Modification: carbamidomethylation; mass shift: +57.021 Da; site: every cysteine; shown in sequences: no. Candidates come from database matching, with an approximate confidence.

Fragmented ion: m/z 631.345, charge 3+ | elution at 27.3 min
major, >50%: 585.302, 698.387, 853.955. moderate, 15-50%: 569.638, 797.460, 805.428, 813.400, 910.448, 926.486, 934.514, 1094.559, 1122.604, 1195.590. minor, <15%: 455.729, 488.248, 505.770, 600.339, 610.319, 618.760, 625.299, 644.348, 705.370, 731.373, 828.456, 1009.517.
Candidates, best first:
#1 GKPVTTLTCHVLPPESR: 99%
PTMs: only the fixed ones
Calculated mass: 1890.9986 Da
Explained intensity: 74%
Backbone bonds with an ion: 10 of 16
Measured neutral mass: 1891.013 Da
Residues whose order the peaks leave open: G1-K2, V4-T5, T6-L7, P14-R17
Assignments:
mz,ion
585.302,y(5)
853.955,y(15)^2+
698.387,y(6)
805.428,y(14)^2+
569.638,y(15)^3+
797.460,y(7)
1094.559,y(9)
1195.590,y(10)
934.514,y(8)
705.370,y(12)^2+
488.248,y(4)

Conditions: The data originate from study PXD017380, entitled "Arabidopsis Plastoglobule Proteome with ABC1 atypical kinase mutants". Sample source (organism): Arabidopsis thaliana. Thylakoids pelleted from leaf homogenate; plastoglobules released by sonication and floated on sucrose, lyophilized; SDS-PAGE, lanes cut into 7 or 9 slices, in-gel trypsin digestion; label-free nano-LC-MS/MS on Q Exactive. Sample details: strain: Col-0; time: 2.5 weeks growth; medium: soil, 16 hour photoperiod. Digestion of the proteins employed trypsin. Mass spectrometer used: Q Exactive.